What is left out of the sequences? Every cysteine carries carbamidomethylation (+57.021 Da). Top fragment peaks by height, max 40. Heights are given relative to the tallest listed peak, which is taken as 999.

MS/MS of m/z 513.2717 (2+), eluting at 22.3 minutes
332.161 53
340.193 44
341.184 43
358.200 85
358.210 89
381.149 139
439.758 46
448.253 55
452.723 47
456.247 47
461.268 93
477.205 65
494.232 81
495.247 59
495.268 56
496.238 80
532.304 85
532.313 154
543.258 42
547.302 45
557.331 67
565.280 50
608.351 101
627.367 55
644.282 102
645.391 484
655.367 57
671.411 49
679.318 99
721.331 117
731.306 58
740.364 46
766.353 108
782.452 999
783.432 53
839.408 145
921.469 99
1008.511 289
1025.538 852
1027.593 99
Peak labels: y7 at 782.452 | precursor at 1025.538 | y6 at 645.391 | y5 at 532.313 | b3 at 381.149 | b7 at 766.353 | b6 at 679.318 | y4 at 461.268 | b4 at 494.232 | b4-NH3 at 477.205 | b5 at 565.280 | y8²⁺ at 456.247
Putative peptide: NEHLANSLK 99%
Mods: none
Mass error: -1.3 ppm
Cleavages seen: 7 of 8
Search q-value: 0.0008
Neutral mass: 1024.529 Da

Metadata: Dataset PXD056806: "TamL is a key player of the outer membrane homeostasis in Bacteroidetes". Species of origin: Flavobacterium johnsoniae. Sample conditions: medium: CYE medium. Peptides were produced with trypsin as the protease. Spectra from timsTOF Pro.